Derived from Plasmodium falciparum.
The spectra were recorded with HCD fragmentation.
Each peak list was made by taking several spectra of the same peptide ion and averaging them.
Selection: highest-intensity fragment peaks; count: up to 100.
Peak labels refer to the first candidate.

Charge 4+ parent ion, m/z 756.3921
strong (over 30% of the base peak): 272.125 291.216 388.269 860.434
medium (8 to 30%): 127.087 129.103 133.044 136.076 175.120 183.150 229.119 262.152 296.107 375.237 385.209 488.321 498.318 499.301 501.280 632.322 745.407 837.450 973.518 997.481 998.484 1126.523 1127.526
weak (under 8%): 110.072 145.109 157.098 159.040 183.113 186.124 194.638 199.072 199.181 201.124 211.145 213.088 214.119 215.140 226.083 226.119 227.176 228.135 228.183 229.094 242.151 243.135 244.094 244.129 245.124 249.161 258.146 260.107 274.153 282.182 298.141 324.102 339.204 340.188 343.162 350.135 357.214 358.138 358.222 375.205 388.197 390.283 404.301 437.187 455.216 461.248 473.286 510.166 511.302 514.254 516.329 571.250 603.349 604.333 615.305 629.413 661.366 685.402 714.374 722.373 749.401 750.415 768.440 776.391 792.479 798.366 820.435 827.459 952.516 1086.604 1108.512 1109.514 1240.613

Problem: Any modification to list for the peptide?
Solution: Yes, as follows: an iTRAQ 4-plex tag on the N-terminus, carbamidomethylation on C18 and an iTRAQ 4-plex tag on K23.

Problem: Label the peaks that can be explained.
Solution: 291.22 y1, 388.27 y2, 194.64 y2^2+, 516.33 y3, 629.41 y4, 792.48 y5, 952.52 y6, 274.15 b1, 388.20 b2, 501.28 b3, 632.32 b4, 745.41 b5, 860.43 b6, 973.52 b7, 1086.60 b8, 186.12 y2-17^2+, 498.32 y3-18, 499.30 y3-17, 473.29 a3, 604.33 a4, 339.20 int. IQP, 343.16 int. ENV, 358.14 int. NNE, 358.22 int. LML, 437.19 int. C(+57.02)YI, 133.04 immonium C(cam), 136.08 immonium Y, 145.11 whole tag

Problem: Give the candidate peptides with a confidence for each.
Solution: (+144.10)-ENLMLDIINNENVESVVC(+57.02)YIQPK(+144.10) (0.99)

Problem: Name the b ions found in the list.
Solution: b1, b2, b3, b4, b5, b6, b7 and b8.

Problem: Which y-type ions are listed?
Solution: y1, y2, y3, y4, y5 and y6.

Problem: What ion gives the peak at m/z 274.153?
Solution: m/z 274.153 is identified as b1, representing the first residue (E), charge 1+.